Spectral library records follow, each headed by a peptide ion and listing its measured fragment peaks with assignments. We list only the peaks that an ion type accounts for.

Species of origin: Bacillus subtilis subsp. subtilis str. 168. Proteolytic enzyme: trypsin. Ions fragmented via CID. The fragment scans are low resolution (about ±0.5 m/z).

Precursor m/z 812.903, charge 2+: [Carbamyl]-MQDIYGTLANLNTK
[531.4,1000] <b4> / [589.4,773] <y5> / [660.5,619] <y6> / [751.4,546] <b6> / [773.4,454] <y7> / [804.2,429] <precursor-H2O^2+> / [852.5,440] <b7> / [931.7,625] <y9> /
[932.8,390] <y9 isotope> / [1094.6,641] <y10>
Assignment confidence: 85%